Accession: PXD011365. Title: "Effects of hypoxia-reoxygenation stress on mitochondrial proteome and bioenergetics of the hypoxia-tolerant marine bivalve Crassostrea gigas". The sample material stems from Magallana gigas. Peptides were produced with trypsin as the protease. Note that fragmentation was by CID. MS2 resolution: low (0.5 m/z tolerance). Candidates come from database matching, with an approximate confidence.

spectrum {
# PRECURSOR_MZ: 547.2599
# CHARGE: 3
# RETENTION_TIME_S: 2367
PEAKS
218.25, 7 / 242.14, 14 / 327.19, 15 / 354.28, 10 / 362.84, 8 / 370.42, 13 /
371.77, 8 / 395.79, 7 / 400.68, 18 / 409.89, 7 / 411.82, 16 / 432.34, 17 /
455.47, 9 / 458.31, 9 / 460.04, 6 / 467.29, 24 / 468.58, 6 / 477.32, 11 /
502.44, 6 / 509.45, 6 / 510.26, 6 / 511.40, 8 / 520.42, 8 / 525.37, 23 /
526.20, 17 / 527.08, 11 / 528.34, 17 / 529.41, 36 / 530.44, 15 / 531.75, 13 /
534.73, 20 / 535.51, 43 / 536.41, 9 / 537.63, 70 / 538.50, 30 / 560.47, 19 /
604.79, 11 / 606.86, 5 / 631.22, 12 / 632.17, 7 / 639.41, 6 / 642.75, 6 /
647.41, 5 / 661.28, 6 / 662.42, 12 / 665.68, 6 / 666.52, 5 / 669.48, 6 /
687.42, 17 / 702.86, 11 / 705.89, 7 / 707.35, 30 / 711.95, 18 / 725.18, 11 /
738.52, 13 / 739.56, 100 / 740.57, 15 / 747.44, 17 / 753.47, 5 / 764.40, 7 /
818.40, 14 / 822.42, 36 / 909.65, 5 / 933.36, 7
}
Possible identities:
1. KVAEN(deam)GSMDFQDVAK (confidence 0.95)
Monoisotopic mass: 1638.7559 Da; Matched intensity: 33%; Bonds covered: 7 of 14; Observed mass: 1638.758 Da
Labelled peaks: y2 (218.25), y4 (432.34), y5 (560.47), y6^2+ (354.28), y7 (822.42), y7^2+ (411.82), y8^2+ (477.32), y11^2+ (606.86), b7 (687.42), b8 (818.40), b8^2+ (409.89), b9 (933.36), b9^2+ (467.29), b11^2+ (604.79), b13^2+ (711.95), b5-H2O (525.37), b9-H2O^2+ (458.31), b10-H2O^2+ (531.75), b13-H2O^2+ (702.86), b14-H2O^2+ (738.52), b12^2+ or y12-H2O^2+ (662.42), b14^2+ or y14-H2O^2+ (747.44)